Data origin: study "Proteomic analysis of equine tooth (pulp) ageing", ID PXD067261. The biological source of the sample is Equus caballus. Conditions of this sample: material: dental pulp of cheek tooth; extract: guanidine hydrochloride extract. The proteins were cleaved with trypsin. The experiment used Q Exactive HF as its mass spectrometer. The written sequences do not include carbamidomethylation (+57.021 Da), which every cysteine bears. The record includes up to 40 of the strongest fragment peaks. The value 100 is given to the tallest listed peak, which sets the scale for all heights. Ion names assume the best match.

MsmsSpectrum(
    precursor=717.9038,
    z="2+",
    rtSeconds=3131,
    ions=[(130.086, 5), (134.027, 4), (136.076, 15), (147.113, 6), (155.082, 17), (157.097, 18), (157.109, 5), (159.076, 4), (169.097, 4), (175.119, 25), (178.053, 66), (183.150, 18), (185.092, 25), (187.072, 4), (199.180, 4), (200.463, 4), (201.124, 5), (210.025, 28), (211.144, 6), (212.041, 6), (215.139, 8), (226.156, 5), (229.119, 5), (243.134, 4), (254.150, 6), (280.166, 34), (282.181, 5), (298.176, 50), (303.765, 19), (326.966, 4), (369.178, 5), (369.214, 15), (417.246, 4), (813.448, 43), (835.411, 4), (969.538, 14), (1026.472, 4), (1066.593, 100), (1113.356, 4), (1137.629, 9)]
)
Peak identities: y(1) 175.119 | y(3) 417.246 | y(7) 813.448 | y(9) 969.538 | y(10) 1066.593 | y(11) 1137.629 | b(2) 185.092 | b(3) 298.176 | b(4) 369.214 | y(1)-H2O 157.109 | b(3)-H2O 280.166 | a(2) 157.097 | internal PG 155.082 | internal AP 169.097 | internal PL-CO 183.150 | internal VE-CO 201.124 | internal PL 211.144 | internal EL-CO 215.139 | internal VE 229.119 | internal EL 243.134 | internal PGV 254.150 | internal PLA 282.181
Putative IDs:
- SPLAPGVPAVELER: very high, 99%
Modified residues: none
Elemental formula: C64H107N17O20
Backbone bonds with an ion: 7 of 13
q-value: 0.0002
Protein match: RING-type E3 ubiquitin transferase (RNF114, A0A9L0RC26)
Taxon: Equus caballus
Precursor neutral mass: 1433.793 Da